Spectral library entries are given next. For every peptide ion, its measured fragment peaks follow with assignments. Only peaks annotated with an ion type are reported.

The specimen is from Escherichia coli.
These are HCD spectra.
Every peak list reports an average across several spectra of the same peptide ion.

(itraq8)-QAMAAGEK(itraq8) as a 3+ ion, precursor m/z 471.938
504.309 ... 100 <b2>
433.271 ... 69 <b1>
104.054 ... 64 <M immonium>
451.318 ... 50 <y1>
635.351 ... 38 <b3>
637.382 ... 30 <y3>
706.388 ... 21 <b4>
102.056 ... 19 <E immonium>
305.211 ... 18 <cleaved tag>
476.315 ... 13 <a2>
101.072 ... 11 <Q immonium>
708.420 ... 11 <y4>
187.073 ... 10 <int(GE)>
159.077 ... 10 <int(GE-CO)>
607.355 ... 8 <a3>
129.067 ... 8 <int(AG)>
580.363 ... 8 <y2>
203.086 ... 7 <int(AM)>
143.083 ... 7 <int(AA)>
779.457 ... 7 <y5>
405.275 ... 6 <a1>
175.091 ... 6 <int(AM-CO)>
Assignment confidence: 0.99

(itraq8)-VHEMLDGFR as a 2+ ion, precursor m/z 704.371
110.072 ... 100 <H immonium>
379.211 ... 49 <y3>
175.121 ... 42 <y1>
404.280 ... 30 <b1>
305.210 ... 29 <cleaved tag>
1004.474 ... 21 <y8>
104.054 ... 13 <M immonium>
102.056 ... 13 <E immonium>
158.094 ... 12 <y1-NH3>
670.386 ... 5 <b3>
376.289 ... 4 <a1>
Assignment confidence: 0.99

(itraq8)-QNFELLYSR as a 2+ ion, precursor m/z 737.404
175.120 ... 100 <y1>
136.077 ... 61 <Y immonium>
305.211 ... 61 <cleaved tag>
433.271 ... 42 <b1>
1041.546 ... 35 <y8>
823.430 ... 27 <b4>
651.389 ... 24 <y5>
102.056 ... 24 <E immonium>
158.094 ... 22 <y1-NH3>
101.072 ... 21 <Q immonium>
936.506 ... 19 <b5>
927.493 ... 19 <y7>
245.126 ... 18 <y2-NH3>
425.216 ... 17 <y3>
728.895 ... 16 <parent-NH3(2+)>
780.427 ... 16 <y6>
262.153 ... 15 <y2>
538.298 ... 15 <y4>
Assignment confidence: 0.99